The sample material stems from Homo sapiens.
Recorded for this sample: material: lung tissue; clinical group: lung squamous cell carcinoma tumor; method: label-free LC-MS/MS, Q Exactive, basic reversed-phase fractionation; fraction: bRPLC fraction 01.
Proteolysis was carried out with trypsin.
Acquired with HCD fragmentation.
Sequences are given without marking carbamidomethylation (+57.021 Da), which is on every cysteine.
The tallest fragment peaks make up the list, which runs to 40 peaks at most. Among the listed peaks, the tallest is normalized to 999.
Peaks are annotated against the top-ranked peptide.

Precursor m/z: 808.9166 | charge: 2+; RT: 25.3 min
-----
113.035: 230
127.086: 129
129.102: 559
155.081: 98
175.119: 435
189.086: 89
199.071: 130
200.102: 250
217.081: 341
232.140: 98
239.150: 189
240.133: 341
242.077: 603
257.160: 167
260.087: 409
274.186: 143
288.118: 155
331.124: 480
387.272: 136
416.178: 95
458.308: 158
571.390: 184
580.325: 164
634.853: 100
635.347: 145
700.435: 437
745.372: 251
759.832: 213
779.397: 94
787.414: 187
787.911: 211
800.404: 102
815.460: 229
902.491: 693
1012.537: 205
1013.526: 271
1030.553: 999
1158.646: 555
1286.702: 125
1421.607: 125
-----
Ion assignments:
y1 +R	175.12
y2 +V	274.19
y3 +L	387.27
y4 +A	458.31
y5 +L	571.39
y6 +E	700.44
y7 +D	815.46
y8 +S	902.49
y9 +Q	1030.55
y10 +K	1158.65
y11 +Q	1286.70
b2 +(carb)-SE	260.09
b3 +A	331.12
y2-NH3	257.16
y9-H2O	1012.54
y9-NH3	1013.53
y11-H2O^2	634.85
y11-NH3^2	635.35
b2-H2O	242.08
precursor-NH3^2	800.40
AQ internal	200.10
Call: (carb)-SEAQKQSDELALVR - 99%
Modified residues: carbamylation on the N-terminus
Mass error: +1.3 ppm
Backbone bonds with an ion: 12 of 13
Measured neutral mass: 1615.819 Da
Order not fixed by the main ion series: S1-E2